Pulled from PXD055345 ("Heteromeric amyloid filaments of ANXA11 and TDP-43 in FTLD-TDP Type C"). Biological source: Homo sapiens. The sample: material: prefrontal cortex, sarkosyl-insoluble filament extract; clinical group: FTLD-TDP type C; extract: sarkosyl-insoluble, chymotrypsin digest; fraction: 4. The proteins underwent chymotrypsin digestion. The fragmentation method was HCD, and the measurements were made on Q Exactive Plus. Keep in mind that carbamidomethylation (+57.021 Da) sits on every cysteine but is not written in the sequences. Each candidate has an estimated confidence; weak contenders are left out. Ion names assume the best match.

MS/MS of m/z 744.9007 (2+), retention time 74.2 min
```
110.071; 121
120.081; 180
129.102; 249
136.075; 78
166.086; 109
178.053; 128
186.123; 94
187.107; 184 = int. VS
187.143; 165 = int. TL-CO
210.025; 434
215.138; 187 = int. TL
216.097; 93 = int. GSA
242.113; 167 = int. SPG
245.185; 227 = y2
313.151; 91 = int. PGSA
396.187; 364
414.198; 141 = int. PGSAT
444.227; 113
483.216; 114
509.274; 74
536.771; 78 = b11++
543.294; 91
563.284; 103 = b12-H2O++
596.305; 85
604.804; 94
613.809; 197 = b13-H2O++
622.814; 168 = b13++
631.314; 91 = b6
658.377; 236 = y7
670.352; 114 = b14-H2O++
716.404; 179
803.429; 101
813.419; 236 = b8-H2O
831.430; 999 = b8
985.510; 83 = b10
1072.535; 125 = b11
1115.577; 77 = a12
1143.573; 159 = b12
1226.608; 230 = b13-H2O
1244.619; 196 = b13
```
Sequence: SNRVSSISPGSATLL [90%]
Modified residues: none
Chemical formula: C62H109N19O23
Theoretical neutral mass: 1487.7944 Da
Share of listed intensity explained: 63%
Bonds covered: 6 of 14
Organism: Homo sapiens